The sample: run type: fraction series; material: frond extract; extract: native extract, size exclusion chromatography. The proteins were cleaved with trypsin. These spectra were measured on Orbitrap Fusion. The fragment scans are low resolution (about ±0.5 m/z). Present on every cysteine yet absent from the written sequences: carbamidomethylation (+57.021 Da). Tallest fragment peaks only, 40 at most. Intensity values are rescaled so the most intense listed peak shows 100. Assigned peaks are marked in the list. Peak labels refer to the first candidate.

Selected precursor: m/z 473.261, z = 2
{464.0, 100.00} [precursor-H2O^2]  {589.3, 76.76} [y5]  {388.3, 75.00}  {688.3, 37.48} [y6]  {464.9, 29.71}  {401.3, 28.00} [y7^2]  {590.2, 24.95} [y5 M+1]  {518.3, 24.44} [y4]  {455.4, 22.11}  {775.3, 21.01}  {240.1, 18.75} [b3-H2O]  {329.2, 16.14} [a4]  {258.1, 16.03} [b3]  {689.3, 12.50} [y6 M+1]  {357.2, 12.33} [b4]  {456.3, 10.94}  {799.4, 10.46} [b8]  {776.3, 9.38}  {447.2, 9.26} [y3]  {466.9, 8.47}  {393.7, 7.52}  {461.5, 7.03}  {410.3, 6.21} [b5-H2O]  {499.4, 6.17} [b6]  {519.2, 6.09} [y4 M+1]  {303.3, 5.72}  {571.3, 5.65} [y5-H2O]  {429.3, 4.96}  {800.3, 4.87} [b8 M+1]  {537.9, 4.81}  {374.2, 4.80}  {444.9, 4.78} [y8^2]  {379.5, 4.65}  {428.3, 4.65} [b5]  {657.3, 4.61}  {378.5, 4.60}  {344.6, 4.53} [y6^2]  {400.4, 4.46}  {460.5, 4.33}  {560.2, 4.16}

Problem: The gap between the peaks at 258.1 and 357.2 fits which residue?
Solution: gap=99.1; residue=valine (V); residue mass=99.1

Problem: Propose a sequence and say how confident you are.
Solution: GSLVAAYHK
Reliability: 0.99
Also possible: none

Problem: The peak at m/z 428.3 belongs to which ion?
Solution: m/z 428.3 = b5; the first 5 residues (GSLVA), charge 1+.